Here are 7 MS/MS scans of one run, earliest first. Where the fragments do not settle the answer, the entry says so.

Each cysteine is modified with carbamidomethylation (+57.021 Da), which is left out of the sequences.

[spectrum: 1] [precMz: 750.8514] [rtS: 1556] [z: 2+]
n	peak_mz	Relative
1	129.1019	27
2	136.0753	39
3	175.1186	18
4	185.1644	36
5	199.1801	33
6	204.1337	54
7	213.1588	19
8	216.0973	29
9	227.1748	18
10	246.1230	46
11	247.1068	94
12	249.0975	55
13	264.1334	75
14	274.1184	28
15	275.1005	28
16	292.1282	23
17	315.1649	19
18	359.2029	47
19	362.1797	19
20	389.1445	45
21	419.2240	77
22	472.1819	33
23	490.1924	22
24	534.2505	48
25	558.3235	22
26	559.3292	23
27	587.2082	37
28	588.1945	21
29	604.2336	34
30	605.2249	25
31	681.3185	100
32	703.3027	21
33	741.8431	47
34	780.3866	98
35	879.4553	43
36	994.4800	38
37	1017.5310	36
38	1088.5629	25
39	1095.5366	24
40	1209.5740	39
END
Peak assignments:
681.32 → y6
780.39 → y7
419.22 → y4
264.13 → a2
204.13 → y2
534.25 → y5
741.84 → p-H2O++
389.14 → b3-NH3
879.46 → y8
136.08 → imm. Y
1209.57 → y11
994.48 → y9
604.23 → b5-H2O
216.10 → internal-NT
275.10 → b2-NH3
274.12 → b2-H2O
129.10 → y1-H2O
605.22 → b5-NH3
1095.54 → y10
292.13 → b2
490.19 → b4-NH3
703.30 → b6-H2O
315.16 → y3-NH3
Candidate peptides:
#1 QYNTDVVFDSQGK (confidence 0.99)
Monoisotopic mass: 1499.6892 Da
Mass error: -0.7 ppm
From protein: Pantetheinase (VNN1, O95497)
Species: Homo sapiens

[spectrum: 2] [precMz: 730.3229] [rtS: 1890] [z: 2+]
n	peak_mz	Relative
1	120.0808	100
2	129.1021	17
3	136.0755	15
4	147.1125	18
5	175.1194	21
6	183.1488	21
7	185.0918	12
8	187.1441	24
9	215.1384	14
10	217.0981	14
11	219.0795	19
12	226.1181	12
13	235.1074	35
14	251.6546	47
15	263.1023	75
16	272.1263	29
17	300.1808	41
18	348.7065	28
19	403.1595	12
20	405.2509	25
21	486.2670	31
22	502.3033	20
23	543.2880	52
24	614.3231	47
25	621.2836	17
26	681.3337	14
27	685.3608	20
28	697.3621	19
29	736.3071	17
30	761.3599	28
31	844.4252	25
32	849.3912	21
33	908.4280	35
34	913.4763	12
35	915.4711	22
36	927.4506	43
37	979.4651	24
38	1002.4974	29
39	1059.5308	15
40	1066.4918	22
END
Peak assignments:
120.08 → imm. F
263.10 → b2
543.29 → y6
614.32 → y7
235.11 → a2
908.43 → y9
486.27 → y5
1002.50 → y11-CH4SO
761.36 → y8
844.43 → y9-CH4SO
979.47 → y10
1066.49 → y11
915.47 → y10-CH4SO
697.36 → y8-CH4SO
219.08 → internal-MS
147.11 → y1
129.10 → y1-H2O
226.12 → internal-AGP
Candidate peptides:
#1 FDMSAFM(+15.99)AGPGNAK (confidence 0.99)
Monoisotopic mass: 1458.6272 Da
Mass error: +2.8 ppm
From protein: Dystroglycan 1 (DAG1, Q14118)
Species: Homo sapiens

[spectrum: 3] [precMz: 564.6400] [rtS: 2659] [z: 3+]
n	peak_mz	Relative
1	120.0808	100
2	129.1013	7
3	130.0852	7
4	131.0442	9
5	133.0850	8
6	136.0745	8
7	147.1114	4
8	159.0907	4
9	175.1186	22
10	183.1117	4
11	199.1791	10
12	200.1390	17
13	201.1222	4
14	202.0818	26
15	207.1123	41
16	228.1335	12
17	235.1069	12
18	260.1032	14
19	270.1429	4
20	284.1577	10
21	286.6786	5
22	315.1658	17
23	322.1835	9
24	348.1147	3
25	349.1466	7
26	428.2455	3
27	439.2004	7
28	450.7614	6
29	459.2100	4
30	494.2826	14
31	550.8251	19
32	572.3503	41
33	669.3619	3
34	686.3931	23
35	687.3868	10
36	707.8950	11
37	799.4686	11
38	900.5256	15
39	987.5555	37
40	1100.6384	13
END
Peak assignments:
120.08 → imm. F
207.11 → internal-FS-CO
572.35 → y5
987.56 → y9
202.08 → internal-SN
686.39 → y6
175.12 → y1
550.83 → y10++
315.17 → internal-SNI
200.14 → internal-AK
900.53 → y8
494.28 → y9++
260.10 → b2-H2O
1100.64 → y10
228.13 → internal-NI
235.11 → internal-FS
799.47 → y7
707.90 → y13++
131.04 → b1
450.76 → y8++
286.68 → y5++
270.14 → internal-PTA
183.11 → internal-IS-H2O
201.12 → internal-IS
669.36 → y6-NH3
Candidate peptides:
#1 (+43.01)-SFSNIISTLNPTAKR (confidence 0.99)
Monoisotopic mass: 1690.9002 Da
Mass error: -1.2 ppm
From protein: Glutaminyl-peptide cyclotransferase (QPCT, Q16769)
Species: Homo sapiens

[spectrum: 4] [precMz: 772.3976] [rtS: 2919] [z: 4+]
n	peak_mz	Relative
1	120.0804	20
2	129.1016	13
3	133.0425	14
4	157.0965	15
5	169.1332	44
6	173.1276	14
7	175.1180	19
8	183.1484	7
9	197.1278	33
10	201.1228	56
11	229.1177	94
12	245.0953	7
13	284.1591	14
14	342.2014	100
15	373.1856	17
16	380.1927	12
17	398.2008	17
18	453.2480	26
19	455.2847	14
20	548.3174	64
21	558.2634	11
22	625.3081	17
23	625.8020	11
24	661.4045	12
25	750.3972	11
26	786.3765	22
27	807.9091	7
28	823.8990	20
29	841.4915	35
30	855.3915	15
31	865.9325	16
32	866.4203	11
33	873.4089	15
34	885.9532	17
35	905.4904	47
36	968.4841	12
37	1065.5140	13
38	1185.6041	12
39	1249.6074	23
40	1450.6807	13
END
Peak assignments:
342.20 → b3
229.12 → b2
548.32 → y4
201.12 → a2
905.49 → y7
169.13 → internal-PV-CO
841.49 → y7-CH4SO
197.13 → internal-PV
453.25 → y7++
1249.61 → y10
120.08 → imm. F
823.90 → y14++
175.12 → y1
398.20 → internal-PVSN
373.19 → internal-PFQ
625.31 → y10++
133.04 → imm. C(cam)
284.16 → internal-PVS
455.28 → b4
1065.51 → y8
1450.68 → y12
661.40 → y5
1185.60 → y10-CH4SO
558.26 → internal-PFQGQ
245.10 → internal-PM(+15.99)
Candidate peptides:
#1 DILLPFQGQLDSIPVSNPSCPM(+15.99)IPLYR (confidence 0.90)
Monoisotopic mass: 3085.5617 Da
Mass error: -0.1 ppm
From protein: Carboxypeptidase M (CPM, P14384)
Species: Homo sapiens

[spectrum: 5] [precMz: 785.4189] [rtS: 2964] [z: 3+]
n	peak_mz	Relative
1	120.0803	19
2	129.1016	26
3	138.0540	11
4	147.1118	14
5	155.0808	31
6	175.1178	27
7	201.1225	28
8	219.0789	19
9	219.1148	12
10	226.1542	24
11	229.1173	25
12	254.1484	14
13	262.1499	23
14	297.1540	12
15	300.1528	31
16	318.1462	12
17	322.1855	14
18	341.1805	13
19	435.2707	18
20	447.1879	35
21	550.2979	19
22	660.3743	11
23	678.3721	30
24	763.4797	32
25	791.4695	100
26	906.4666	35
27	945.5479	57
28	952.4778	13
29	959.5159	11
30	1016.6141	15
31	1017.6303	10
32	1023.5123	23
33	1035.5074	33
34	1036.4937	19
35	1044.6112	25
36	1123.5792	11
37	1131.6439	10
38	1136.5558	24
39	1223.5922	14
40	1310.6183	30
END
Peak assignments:
791.47 → b7
945.55 → b9
906.47 → y7
1035.51 → y8
763.48 → a7
155.08 → internal-PG
1310.62 → y11
201.12 → internal-IS
175.12 → y1
1044.61 → b10
229.12 → internal-DL
1136.56 → y9
550.30 → y4
120.08 → imm. F
435.27 → y3
254.15 → internal-PGV
1223.59 → y10
322.19 → y2
341.18 → internal-PGVS
660.37 → b13++
1131.64 → b11
Candidate peptides:
#1 (-17.03)-QLRPISLPGVSSTEDLQDLFR (confidence 0.99)
Monoisotopic mass: 2353.2278 Da
Mass error: +3.0 ppm
From protein: EF-hand calcium-binding domain-containing protein 14 (EFCAB14, O75071)
Species: Homo sapiens

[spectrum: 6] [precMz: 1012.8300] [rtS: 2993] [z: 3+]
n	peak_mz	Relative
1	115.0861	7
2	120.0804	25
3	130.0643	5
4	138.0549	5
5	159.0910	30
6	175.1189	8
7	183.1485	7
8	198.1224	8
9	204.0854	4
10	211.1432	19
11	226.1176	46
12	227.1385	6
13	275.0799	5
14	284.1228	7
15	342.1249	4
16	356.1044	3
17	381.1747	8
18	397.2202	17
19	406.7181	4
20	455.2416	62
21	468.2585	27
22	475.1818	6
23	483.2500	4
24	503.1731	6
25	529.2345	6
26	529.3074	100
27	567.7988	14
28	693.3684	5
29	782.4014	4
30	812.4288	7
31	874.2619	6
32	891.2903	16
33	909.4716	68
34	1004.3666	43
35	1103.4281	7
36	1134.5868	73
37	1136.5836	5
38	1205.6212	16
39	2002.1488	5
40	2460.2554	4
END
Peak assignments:
529.31 → y5
1134.59 → y11
909.47 → y9
455.24 → y9++
226.12 → internal-PQ
1004.37 → b8-NH3
159.09 → imm. W
468.26 → internal-PLWA
120.08 → imm. F
211.14 → internal-LP
397.22 → internal-PLW
1205.62 → y12
891.29 → b7-NH3
567.80 → y11++
381.17 → internal-PPAD
198.12 → internal-PQ-CO
175.12 → y1
1103.43 → b9-NH3
284.12 → internal-PAD
812.43 → y8
183.15 → internal-LP-CO
503.17 → b4-NH3
275.08 → internal-CN
693.37 → internal-PLWAPQ
406.72 → y8++
356.10 → b3-NH3
Candidate peptides:
#1 QEDFCNNLVNSLPLWAPQPPADPGSLR at M+1 (confidence 0.60)

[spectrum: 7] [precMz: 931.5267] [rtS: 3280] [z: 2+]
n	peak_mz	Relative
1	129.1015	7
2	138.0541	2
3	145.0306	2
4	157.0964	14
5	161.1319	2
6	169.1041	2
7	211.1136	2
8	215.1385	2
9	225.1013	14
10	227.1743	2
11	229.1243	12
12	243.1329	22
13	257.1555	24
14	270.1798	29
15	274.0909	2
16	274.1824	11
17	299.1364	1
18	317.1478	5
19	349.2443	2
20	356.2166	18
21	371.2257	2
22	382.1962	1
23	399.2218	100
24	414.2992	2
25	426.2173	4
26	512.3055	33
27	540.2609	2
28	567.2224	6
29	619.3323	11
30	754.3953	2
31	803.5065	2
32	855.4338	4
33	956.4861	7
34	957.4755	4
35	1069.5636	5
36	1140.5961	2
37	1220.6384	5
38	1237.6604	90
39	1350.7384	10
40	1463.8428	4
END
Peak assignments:
399.22 → b3
1237.66 → y11
512.31 → b4
270.18 → b2
243.13 → internal-LE
356.22 → internal-LEL
157.10 → b1
619.33 → y11++
1350.74 → y12
129.10 → a1
956.49 → y8
1220.64 → y11-NH3
1069.56 → y9
426.22 → y3
855.43 → y7
371.23 → a3
1140.60 → y10
227.17 → internal-LL
215.14 → internal-LT
754.40 → y6
540.26 → y4
Candidate peptides:
#1 (+43.01)-ILELLPALTTLTNHNR (confidence 0.99)
Monoisotopic mass: 1861.0421 Da
Mass error: -1.8 ppm
From protein: Fibrillin-1 (FBN1, P35555)
Species: Homo sapiens

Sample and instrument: Biological source: Homo sapiens. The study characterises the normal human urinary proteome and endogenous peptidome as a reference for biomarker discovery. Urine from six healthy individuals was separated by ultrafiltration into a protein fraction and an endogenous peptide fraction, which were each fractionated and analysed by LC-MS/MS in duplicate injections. Sample details: material: urine; clinical group: healthy; extract: protein fraction (ultrafiltration retentate, digested); fraction: fraction 3-5; method: LC-MS/MS, Q Exactive. Which fragmentation method? HCD.